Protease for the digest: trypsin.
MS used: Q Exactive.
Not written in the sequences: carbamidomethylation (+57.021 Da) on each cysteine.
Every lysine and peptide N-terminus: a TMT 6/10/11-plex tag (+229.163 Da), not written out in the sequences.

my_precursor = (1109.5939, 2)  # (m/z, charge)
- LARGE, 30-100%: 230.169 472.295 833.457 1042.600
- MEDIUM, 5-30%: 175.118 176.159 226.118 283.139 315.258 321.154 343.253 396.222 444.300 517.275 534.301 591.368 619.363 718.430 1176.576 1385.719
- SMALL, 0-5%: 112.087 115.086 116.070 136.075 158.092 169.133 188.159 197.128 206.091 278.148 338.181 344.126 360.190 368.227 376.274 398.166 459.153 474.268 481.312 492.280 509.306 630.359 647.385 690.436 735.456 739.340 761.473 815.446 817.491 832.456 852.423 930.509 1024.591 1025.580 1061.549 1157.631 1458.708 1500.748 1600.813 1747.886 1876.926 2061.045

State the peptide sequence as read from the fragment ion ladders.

The neutral mass of the precursor (m/z 1109.5939, 2+) is 2217.173 Da.

y series | from C-terminus | start H2O + H+ (19.018):
y1 175.118: +156.100 = R
y2 338.181: +163.063 = Y
y4 534.301: +196.120 = a gap consistent with P + V
y5 647.385: +113.084 = L/I
y7 817.491: +170.106 = a gap consistent with A + V, or G + L/I
y9 1042.600: +225.109 = a gap consistent with P + Q
y10 1157.631: +115.031 = D
y12 1385.719: +228.088 = a gap consistent with M + P, or N + N
y13 1500.748: +115.029 = D
From the final y ion to the full peptide (MH+): 717.43 = an open gap

b ladder, starting at 1.007 for a proton, read from the N-terminus:
b1 343.253: +342.246 = L/I with the terminal +229.16
b2 472.295: +129.042 = E
b3 619.363: +147.068 = F
b4 718.430: +99.067 = V
b5 833.457: +115.027 = D
b6 930.509: +97.052 = P
b7 1061.549: +131.040 = M
b8 1176.576: +115.027 = D
b(n) 1458.708: +282.132 = an open gap

Across the two ladders, b 1458.708 to the complement of y 817.491: 57.01 = G
Across the two ladders, b 1458.708 to the complement of y 647.385: 113.09 = L/I

Reading, N- to C-terminus: LEFVDPMD<gap 225.109>GLL<gap 196.120>YR (unresolved stretches are given as masses). L is written for L/I.

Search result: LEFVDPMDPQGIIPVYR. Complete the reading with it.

PQ accounts for the 225.109 gap (calc. 225.111).
PV accounts for the 196.120 gap (calc. 196.121).
Whole peptide: calculated 2217.171 Da, measured 2217.173.

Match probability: 0.99
Explained peaks: 175.118 -> y1 | 338.181 -> y2 | 534.301 -> y4 | 647.385 -> y5 | 817.491 -> y7 | 1042.600 -> y9 | 1157.631 -> y10 | 1385.719 -> y12 | 1500.748 -> y13 | 343.253 -> b1 | 472.295 -> b2 | 619.363 -> b3 | 718.430 -> b4 | 833.457 -> b5 | 930.509 -> b6 | 1061.549 -> b7 | 1176.576 -> b8 | 1458.708 -> b11 | 158.092 -> y1-NH3 | 321.154 -> y2-NH3 | 517.275 -> y4-NH3 | 630.359 -> y5-NH3 | 1025.580 -> y9-NH3 | 815.446 -> b5-H2O | 315.258 -> a1 | 444.300 -> a2 | 591.368 -> a3 | 690.436 -> a4 | 169.133 -> internal-PV-CO | 197.128 -> internal-PV | 226.118 -> internal-PQ | 283.139 -> internal-PQG | 344.126 -> internal-DPM | 360.190 -> internal-PVY | 396.222 -> internal-PQGI | 398.166 -> internal-DPQG | 459.153 -> internal-DPMD | 509.306 -> internal-PQGII | 112.087 -> imm(R-NH3) | 136.075 -> imm(Y) | 230.169 -> cleaved tag